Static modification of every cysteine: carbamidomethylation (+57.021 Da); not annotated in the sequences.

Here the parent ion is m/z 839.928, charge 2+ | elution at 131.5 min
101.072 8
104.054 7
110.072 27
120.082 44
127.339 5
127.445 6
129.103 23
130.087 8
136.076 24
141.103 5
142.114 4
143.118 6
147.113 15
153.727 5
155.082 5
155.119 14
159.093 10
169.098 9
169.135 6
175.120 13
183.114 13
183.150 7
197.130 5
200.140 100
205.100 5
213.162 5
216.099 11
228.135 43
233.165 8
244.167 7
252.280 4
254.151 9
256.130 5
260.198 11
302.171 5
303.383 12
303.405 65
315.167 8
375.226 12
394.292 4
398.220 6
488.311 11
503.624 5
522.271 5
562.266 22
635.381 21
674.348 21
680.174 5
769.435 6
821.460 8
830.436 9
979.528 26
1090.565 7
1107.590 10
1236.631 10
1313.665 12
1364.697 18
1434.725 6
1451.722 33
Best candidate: NISGAEQGTWFLDLK (prob. 99%)
Mods: none
Chemical formula: C76H115N19O24
Theoretical neutral mass: 1677.8362 Da
Share of listed intensity explained: 56%
Backbone bonds with an ion: 11 of 14
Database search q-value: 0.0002
Protein: Hydroxysteroid dehydrogenase-like protein 2 (Hsdl2, Q9VB10)
Location: 330-344
Assignments: 147.113 -> y(1), 260.198 -> y(2), 375.226 -> y(3), 488.311 -> y(4), 635.381 -> y(5), 821.460 -> y(6), 979.528 -> y(8), 1107.590 -> y(9), 1236.631 -> y(10), 1364.697 -> y(12), 1451.722 -> y(13), 228.135 -> b(2), 315.167 -> b(3), 129.103 -> y(1)-H2O, 130.087 -> y(1)-NH3, 1090.565 -> y(9)-NH3, 200.140 -> a(2), 216.099 -> SGA internal, 562.266 -> WFLD internal, 101.072 -> imm Q, 120.082 -> imm F, 159.093 -> imm W

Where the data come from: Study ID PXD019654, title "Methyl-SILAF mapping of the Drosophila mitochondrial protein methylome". The sample was sourced from Drosophila melanogaster. Peptides were generated by digestion with trypsin. These are HCD spectra.